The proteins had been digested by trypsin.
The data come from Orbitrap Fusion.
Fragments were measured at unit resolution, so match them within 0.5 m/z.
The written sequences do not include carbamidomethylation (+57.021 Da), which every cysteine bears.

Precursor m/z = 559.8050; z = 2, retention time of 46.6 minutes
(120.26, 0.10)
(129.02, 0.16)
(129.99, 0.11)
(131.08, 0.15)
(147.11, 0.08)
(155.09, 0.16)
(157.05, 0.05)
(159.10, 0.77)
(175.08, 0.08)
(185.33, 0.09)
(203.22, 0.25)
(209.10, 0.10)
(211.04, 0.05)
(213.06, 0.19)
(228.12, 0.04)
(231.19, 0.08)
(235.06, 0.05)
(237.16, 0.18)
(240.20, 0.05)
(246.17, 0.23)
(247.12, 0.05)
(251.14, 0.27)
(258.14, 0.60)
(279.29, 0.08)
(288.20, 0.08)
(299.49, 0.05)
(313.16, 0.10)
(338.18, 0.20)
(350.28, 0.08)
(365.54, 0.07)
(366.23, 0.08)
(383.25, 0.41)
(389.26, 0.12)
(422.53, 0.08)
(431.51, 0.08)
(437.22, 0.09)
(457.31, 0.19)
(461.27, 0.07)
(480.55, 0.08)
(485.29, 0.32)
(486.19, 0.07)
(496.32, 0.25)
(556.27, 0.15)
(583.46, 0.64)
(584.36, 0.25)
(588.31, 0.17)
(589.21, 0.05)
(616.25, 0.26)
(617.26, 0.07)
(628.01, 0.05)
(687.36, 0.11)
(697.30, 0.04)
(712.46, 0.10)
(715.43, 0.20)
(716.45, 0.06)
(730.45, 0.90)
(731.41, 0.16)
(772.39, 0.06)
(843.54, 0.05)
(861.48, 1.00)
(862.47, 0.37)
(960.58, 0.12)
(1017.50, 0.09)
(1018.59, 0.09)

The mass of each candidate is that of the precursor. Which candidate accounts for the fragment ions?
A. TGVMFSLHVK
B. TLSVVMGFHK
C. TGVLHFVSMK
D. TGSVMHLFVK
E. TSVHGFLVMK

A, TGVMFSLHVK. Matched fragment ions of the b and y series: 16 for A, 3 for B, 9 for C, 7 for D and 3 for E.

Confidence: almost certain
Peak annotations: y1-H2O (129.02) | a2 (131.08) | y1 (147.11) | b2 (159.10) | y2-H2O (228.12) | b3-H2O (240.20) | y2 (246.17) | b3 (258.14) | y3 (383.25) | b4 (389.26) | b8^2 (437.22) | y4 (496.32) | y5 (583.46) | y5 iso1 (584.36) | y6-H2O (712.46) | y6 (730.45) | y6 iso1 (731.41) | y7-H2O (843.54) | y7 (861.48) | y7 iso1 (862.47) | y8 (960.58) | y9 (1017.50)